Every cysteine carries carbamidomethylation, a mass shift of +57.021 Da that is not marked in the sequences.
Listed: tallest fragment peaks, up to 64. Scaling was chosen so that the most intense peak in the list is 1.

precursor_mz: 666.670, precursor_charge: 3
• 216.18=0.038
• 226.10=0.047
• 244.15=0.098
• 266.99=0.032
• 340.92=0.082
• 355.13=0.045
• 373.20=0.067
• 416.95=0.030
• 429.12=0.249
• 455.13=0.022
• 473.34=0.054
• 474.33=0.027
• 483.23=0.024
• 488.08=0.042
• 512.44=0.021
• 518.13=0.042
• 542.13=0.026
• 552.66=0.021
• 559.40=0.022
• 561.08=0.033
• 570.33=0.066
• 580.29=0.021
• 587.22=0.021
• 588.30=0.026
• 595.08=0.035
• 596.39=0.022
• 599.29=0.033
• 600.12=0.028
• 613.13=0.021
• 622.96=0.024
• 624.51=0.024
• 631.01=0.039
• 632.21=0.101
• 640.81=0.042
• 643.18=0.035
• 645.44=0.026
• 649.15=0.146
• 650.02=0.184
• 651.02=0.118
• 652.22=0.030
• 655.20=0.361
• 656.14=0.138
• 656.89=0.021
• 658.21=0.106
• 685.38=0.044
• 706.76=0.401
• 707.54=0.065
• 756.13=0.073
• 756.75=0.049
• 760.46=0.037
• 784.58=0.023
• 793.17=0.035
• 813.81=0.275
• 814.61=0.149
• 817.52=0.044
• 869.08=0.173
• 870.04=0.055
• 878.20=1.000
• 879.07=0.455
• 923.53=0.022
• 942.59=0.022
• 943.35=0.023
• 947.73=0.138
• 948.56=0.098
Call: NEEDVLTYAMFPDIGRK
Reliability: 99%
Modifications: none | Formula: C88H136N22O29S | Monoisotopic mass: 1996.9564 Da | Intensity explained: 44% | Precursor neutral mass: 1996.988 Da
Ion assignments: 216.18 a2 | 226.10 b2-H2O | 244.15 b2 | 355.13 b3-H2O | 373.20 b3 | 488.08 b4 | 587.22 b5 | 588.30 y5 | 650.02 y11++ | 685.38 y6 | 706.76 y12++ | 756.13 y13++ | 813.81 y14++ | 869.08 y15-H2O++ | 878.20 y15++ | 942.59 y16++

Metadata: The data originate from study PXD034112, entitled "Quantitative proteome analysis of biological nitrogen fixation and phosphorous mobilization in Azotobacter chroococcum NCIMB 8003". Experimental condition: organism: Azotobacter chroococcum; strain: NCIMB 8003; material: cells. Proteins were cut into peptides with trypsin. Fragmentation by CID; spectra measured on Orbitrap Fusion. Low-resolution MS/MS; allow 0.5 m/z on fragment masses.